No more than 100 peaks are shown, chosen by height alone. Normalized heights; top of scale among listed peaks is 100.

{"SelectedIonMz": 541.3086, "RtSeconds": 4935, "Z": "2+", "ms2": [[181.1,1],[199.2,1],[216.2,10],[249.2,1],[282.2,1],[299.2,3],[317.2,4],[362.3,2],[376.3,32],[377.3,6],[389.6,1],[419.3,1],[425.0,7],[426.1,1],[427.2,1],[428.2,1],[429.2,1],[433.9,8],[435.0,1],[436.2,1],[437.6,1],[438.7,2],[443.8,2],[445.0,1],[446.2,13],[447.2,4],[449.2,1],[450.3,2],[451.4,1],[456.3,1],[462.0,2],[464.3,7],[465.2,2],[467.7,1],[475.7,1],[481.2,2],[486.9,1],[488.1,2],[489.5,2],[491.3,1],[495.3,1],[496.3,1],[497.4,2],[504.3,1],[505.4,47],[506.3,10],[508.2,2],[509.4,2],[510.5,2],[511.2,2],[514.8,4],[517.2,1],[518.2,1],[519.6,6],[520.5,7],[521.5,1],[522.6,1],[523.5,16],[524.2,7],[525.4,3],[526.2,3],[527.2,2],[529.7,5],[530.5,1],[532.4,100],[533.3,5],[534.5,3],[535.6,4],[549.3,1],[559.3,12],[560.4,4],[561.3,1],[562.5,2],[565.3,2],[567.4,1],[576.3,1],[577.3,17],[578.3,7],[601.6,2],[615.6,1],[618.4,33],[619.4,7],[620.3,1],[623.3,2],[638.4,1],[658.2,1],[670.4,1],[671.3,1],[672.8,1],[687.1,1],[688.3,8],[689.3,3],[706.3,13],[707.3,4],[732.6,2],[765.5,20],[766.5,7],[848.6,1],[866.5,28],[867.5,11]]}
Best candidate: SQTFLEK(+229.16) (prob. 0.99)
Modifications: a TMT 6/10/11-plex tag on K7
Elemental formula: C46[13C]4H81N10[15N]O15
Monoisotopic mass: 1080.6018 Da
Matched intensity: 71%
Cleavages seen: 5 of 6
Observed mass: 1080.603 Da
Annotation:
376.3 → y1
505.4 → y2
618.4 → y3
765.5 → y4
866.5 → y5
433.9 → y5^2+
216.2 → b2
317.2 → b3
464.3 → b4
577.3 → b5
706.3 → b6
299.2 → b3-18
446.2 → b4-18
559.3 → b5-18
688.3 → b6-18
532.4 → parent-18^2+
377.3 → y1 13C
465.2 → b4 13C
506.3 → y2 13C
578.3 → b5 13C
619.4 → y3 13C
707.3 → b6 13C
766.5 → y4 13C
867.5 → y5 13C

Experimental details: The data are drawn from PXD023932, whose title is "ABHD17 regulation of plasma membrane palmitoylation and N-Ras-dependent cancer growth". The sample was prepared from Homo sapiens. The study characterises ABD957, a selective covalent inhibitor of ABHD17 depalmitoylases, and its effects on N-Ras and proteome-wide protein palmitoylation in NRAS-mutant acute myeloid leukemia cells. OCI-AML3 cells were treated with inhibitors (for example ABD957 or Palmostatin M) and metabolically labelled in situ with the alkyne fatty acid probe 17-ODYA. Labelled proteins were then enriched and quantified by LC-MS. Recorded for this sample: strain: OCI-AML3; material: cells. Digested with trypsin. The method of fragmentation was CID. MS2 resolution: low (0.5 m/z tolerance).